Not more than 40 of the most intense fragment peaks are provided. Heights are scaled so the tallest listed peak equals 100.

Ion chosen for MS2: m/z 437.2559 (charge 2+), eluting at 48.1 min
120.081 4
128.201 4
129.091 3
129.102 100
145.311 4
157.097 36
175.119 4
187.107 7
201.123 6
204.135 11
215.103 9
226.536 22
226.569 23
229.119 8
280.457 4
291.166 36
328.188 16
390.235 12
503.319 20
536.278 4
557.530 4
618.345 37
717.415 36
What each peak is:
ion	m/z
y2	204.14
y3	291.17
y4	390.24
y5	503.32
y6	618.35
y7	717.42
b2	157.10
y2-NH3	187.11
a2	129.10
int DL-CO	201.12
int VD	215.10
int DL	229.12
int VDL	328.19
Sequences that fit:
1. GVVDLVSGK (99%)
Precursor error: +0.6 ppm
Explained intensity: 81%
Bond coverage: 6 of 8
Source protein: Elongation factor G (Ferpe_0029, H9U9J8)
Species: Fervidobacterium pennivorans
Neutral mass: 872.497 Da

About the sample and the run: organism=Fervidobacterium pennivorans DSM 9078. Sample conditions: strain: DSM 9078; genome: CP003260. The digesting enzyme was trypsin. The peptides were measured on Orbitrap Exploris 480.